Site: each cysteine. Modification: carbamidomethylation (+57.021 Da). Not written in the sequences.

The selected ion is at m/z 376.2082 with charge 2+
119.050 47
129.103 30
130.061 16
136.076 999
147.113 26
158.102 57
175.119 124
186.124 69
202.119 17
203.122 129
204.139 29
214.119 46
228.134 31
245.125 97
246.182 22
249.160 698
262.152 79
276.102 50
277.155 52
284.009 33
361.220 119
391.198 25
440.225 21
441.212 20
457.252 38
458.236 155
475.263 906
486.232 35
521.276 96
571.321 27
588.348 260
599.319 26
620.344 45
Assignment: YLNVSR [99%]
PTMs: none
Error: -0.8 ppm
Bonds covered: 5 of 5
Measured neutral mass: 750.402 Da
Order taken from the database: none
Matched peaks: Imm-Y 136.08, y1 175.12, int NV-CO 186.12, int NV 214.12, int LN 228.13, y2-NH3 245.13, a2 249.16, y2 262.15, b2 277.16, y3 361.22, b3 391.20, y4-H2O 457.25, y4-NH3 458.24, y4 475.26, y5-NH3 571.32, y5 588.35

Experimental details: organism=Homo sapiens. The peptide ions were fragmented by HCD.